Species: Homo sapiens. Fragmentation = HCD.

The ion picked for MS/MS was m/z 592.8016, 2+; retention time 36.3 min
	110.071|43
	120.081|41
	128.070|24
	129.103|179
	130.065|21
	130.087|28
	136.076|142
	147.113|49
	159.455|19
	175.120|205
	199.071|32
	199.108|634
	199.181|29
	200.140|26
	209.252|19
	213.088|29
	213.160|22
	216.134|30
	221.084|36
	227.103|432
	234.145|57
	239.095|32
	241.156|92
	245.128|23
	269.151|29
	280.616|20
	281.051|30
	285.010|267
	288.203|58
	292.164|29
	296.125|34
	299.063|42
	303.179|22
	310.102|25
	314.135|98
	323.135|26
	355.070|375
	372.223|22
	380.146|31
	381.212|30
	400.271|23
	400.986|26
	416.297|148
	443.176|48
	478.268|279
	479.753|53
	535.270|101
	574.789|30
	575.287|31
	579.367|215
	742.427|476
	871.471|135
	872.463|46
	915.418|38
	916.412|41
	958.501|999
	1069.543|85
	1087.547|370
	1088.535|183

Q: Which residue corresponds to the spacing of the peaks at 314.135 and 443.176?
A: The step is 129.041; glutamate (E) has residue mass 129.043 and matches it.

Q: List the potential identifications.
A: PESEYYKLR - 99%

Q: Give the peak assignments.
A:
175.120: y1+ +R
288.203: y2+ +L
416.297: y3+ +K
579.367: y4+ +Y
742.427: y5+ +Y
871.471: y6+ +E
958.501: y7+ +S
479.753: y7++
1087.547: y8+ +E
227.103: b2+ +PE
314.135: b3+ +S
443.176: b4+ +E
1069.543: y8-H2O+
535.270: y8-H2O++
296.125: b3-H2O+
199.108: a2+
292.164: int YK
380.146: int SEY
136.076: imm Y